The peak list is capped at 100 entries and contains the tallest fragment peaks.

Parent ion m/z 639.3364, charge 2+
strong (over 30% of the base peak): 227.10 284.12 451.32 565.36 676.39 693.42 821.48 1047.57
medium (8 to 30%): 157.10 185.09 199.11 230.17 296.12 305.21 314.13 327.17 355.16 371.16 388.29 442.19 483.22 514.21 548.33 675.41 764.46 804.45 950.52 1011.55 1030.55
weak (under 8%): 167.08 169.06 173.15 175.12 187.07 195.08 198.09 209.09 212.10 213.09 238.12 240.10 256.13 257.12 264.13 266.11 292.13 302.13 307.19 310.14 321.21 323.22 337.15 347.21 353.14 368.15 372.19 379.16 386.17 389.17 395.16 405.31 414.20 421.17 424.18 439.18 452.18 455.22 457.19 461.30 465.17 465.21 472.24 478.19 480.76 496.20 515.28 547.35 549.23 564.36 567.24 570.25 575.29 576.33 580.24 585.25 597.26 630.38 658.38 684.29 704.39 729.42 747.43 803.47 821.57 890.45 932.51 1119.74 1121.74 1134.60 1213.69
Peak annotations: 451.32 y1+ +K[+304.2071], 565.36 y2+ +N, 693.42 y3+ +Q, 764.46 y4+ +A, 821.48 y5+ +G, 950.52 y6+ +E, 1047.57 y7+ +P, 1134.60 y8+ +S, 457.19 b4+, 514.21 b5+ +G, 585.25 b6+ +A, 547.35 y2-H2O+, 548.33 y2-NH3+, 675.41 y3-H2O+, 676.39 y3-NH3+, 747.43 y4-NH3+, 804.45 y5-NH3+, 932.51 y6-H2O+, 1030.55 y7-NH3+, 515.28 y7-H2O++, 213.09 b2-H2O+, 310.14 b3-H2O+, 439.18 b4-H2O+, 496.20 b5-H2O+, 567.24 b6-H2O+, 157.10 SP-CO internal, 167.08 SP-H2O internal, 169.06 EG-H2O internal, 185.09 SP internal, 187.07 EG internal, 199.11 PE-CO internal, 209.09 PE-H2O internal, 227.10 PE internal, 257.12 GAQ internal, 266.11 PEG-H2O internal, 284.12 PEG internal, 296.12 SPE-H2O internal, 314.13 SPE internal, 355.16 PEGA internal, 371.16 SPEG internal, 386.17 EGAQ internal, 483.22 PEGAQ internal, 597.26 PEGAQN internal, 305.21 tag ion
Best candidate: [+42.0106]-TSPEGAQNK[+304.2071]
Reliability: 99%
Theoretical neutral mass: 1276.6584 Da
Share of listed intensity explained: 79%
Cleavages seen: 8 of 8
From protein: Leucine-rich repeat flightless-interacting protein 1 (Lrrfip1, Q3UZ39)
Position in protein: 2-10
Precursor neutral mass: 1276.658 Da

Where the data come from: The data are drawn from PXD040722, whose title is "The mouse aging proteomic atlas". The sample originates from Mus musculus. Experimental condition: strain: C57BL/6J; genotype: wild type; mixed in run: ages 6, 15, 24 and 30 months. The sample was digested using trypsin. Mass spectrometer: Orbitrap Fusion Lumos.